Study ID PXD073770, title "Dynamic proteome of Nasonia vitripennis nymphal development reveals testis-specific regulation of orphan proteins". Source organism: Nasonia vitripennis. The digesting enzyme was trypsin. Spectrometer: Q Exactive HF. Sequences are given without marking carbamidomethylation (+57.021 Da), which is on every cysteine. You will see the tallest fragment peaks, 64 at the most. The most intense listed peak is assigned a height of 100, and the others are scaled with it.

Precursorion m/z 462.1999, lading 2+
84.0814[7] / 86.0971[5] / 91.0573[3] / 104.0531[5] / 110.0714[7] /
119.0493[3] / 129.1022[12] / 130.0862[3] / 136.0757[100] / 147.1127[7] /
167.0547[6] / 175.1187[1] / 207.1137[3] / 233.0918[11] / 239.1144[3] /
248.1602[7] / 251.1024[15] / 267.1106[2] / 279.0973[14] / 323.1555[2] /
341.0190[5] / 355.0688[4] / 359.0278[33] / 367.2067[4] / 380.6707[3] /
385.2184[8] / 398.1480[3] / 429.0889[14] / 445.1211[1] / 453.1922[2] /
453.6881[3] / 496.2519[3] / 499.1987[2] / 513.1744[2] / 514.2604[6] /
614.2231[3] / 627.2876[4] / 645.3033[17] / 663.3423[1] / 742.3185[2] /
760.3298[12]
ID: YDMEHTK [confident]
Mods: none
Mass error: -0.2 ppm
Bonds covered: 6 of 6
Source protein: Uncharacterized protein (A0A7M7TCF4)
Protein's organism: Nasonia vitripennis
Order not fixed by the main ion series: none
Annotated peaks:
147.1127 y1
248.1602 y2
385.2184 y3
514.2604 y4
645.3033 y5
323.1555 y5++
760.3298 y6
380.6707 y6++
279.0973 b2
129.1022 y1-H2O
130.0862 y1-NH3
367.2067 y3-H2O
496.2519 y4-H2O
627.2876 y5-H2O
742.3185 y6-H2O
251.1024 a2
453.1922 prec-H2O++
453.6881 prec-NH3++
239.1144 internal HT
267.1106 internal EH
398.1480 internal MEH
499.1987 internal MEHT
513.1744 internal DMEH
84.0814 immonium K-NH3
104.0531 immonium M
110.0714 immonium H
136.0757 immonium Y